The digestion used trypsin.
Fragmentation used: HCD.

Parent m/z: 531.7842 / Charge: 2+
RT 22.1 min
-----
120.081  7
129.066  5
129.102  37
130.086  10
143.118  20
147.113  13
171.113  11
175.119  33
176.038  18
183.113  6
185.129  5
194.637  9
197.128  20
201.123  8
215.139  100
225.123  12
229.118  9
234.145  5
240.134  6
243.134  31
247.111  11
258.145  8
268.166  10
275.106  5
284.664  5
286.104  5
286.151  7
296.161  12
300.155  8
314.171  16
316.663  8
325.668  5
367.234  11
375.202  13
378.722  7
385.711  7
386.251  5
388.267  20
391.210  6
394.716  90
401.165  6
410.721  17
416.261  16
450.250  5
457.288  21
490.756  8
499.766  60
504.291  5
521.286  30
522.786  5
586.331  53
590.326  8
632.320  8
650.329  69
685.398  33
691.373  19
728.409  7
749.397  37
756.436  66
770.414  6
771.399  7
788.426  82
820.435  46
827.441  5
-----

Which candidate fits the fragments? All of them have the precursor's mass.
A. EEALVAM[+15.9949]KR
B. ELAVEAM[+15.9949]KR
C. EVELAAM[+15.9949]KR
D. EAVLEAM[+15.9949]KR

B, that is, ELAVEAM[+15.9949]KR. Matching b and y ions: 3 for A, 11 for B, 4 for C and 6 for D.

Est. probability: 99%
What each peak is: y1 = 175.12, a2 = 215.14, b2-18 = 225.12, b2 = 243.13, b3-18 = 296.16, internal AVE = 300.16, b3 = 314.17, y5-18^2 = 316.66, y5^2 = 325.67, y6^2 = 375.20, y7-64^2 = 378.72, y3-64 = 386.25, y7^2 = 410.72, y3 = 450.25, y4-64 = 457.29, y4 = 521.29, y5-64 = 586.33, y5-18 = 632.32, y5 = 650.33, y6-64 = 685.40, y6 = 749.40, y7-64 = 756.44, y7 = 820.44